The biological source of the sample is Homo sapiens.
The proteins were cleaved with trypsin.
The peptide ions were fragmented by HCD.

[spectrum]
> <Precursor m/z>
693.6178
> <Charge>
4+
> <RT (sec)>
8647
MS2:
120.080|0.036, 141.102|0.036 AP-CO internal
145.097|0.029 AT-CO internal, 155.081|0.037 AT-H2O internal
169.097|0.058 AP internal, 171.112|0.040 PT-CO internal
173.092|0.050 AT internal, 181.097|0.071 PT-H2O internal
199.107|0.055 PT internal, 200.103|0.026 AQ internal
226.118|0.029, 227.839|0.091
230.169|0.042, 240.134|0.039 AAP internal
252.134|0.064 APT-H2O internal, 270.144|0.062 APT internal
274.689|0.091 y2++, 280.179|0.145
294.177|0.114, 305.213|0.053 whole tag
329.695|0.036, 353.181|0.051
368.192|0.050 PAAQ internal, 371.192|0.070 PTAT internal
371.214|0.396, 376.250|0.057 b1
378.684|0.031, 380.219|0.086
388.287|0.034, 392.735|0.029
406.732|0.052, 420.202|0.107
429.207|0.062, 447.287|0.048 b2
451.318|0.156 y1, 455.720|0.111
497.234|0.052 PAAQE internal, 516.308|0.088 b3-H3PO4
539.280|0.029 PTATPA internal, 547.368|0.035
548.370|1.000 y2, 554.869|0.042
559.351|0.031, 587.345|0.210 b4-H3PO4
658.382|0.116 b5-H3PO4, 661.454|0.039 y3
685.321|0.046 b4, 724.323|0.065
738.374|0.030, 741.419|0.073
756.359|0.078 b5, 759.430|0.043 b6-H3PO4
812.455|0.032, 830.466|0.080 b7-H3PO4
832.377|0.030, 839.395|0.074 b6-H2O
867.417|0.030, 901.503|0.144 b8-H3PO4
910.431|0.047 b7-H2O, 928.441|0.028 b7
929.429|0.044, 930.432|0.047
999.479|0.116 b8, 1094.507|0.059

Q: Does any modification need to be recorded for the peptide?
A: Yes. Mods: a TMTpro tag on the N-terminus, phosphorylation on S3 and a TMTpro tag on K23.

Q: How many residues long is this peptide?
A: Length: 23 residues.

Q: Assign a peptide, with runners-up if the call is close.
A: (tmtpro)-AAS(ph)AATAAPTATPAAQESGTIPK(tmtpro)
Conf.: near certain, 99%

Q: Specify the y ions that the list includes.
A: y1, y2 and y3.